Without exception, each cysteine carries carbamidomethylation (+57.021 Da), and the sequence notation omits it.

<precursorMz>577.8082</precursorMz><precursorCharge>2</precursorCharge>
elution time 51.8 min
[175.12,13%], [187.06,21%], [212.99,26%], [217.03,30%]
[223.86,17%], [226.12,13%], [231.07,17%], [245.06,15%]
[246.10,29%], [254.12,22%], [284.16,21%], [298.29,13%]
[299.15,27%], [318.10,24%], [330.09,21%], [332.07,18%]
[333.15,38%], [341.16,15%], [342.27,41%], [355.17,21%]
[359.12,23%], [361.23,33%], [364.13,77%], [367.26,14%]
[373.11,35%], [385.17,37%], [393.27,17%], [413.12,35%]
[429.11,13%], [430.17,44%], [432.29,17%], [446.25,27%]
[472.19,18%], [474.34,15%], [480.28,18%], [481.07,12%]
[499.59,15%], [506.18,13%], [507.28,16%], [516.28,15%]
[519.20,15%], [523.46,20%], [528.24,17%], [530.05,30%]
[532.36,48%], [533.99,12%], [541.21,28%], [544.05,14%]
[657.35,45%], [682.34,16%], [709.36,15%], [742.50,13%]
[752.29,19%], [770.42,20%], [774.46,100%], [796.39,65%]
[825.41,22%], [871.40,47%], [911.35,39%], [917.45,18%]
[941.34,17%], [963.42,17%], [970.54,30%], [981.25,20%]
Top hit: IAVTIEDEHK
Assignment confidence: 90%
Theoretical neutral mass: 1153.5979 Da
Precursor mass error: +3.4 ppm
Share of listed intensity explained: 19%
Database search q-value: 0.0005
Observed mass: 1153.602 Da
Order not fixed by the main ion series: I1-A2, E8-K10
Fragment ions: 413.12 [y3], 528.24 [y4], 657.35 [y5], 770.42 [y6], 871.40 [y7], 970.54 [y8], 385.17 [b4], 742.50 [b7], 752.29 [y6-H2O], 367.26 [b4-H2O], 480.28 [b5-H2O], 284.16 [y2 or b3]

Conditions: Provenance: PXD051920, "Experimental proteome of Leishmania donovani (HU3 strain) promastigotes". The specimen is from Leishmania donovani. The sample: strain: HU3; material: promastigote cells; time: mid-logarithmic growth phase; medium: RPMI with 10% fetal bovine serum and hemin. Enzyme: trypsin. Instrument used: LTQ Orbitrap Velos. Fragment m/z values are accurate only to about 0.5.